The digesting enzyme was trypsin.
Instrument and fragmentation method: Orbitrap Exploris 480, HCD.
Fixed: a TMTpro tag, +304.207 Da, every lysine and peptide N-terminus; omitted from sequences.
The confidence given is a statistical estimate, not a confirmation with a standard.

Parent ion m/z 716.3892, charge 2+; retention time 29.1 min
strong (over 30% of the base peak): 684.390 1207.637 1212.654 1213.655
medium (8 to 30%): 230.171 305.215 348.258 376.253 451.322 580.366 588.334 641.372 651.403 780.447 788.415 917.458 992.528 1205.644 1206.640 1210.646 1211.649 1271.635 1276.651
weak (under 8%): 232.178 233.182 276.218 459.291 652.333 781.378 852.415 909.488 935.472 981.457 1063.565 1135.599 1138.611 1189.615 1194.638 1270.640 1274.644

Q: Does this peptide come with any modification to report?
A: Yes, the peptide bears oxidation on M2.

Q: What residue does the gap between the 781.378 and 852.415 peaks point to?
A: That is a gap of 71.037, so it matches alanine (A) (residue mass 71.037).

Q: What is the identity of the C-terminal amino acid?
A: Lysine [K].

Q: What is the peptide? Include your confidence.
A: AM[Oxidation]EEAEK
Certainty: almost certain, 99%
Also possible: nothing close

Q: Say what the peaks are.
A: 305.215 tag ion, 348.258 a1+, 376.253 b1+, 451.322 y1+, 459.291 b2-CH4SO+, 580.366 y2+, 588.334 b3-CH4SO+, 651.403 y3+, 652.333 b3+, 684.390 parent-CH4SO++, 780.447 y4+, 781.378 b4+, 788.415 b5-CH4SO+, 852.415 b5+, 909.488 y5+, 917.458 b6-CH4SO+, 981.457 b6+, 992.528 y6-CH4SO+

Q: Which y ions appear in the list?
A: y1, y2, y3, y4 and y5.

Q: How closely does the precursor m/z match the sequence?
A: We calculate m/z 716.3859, so the error is +4.6 ppm.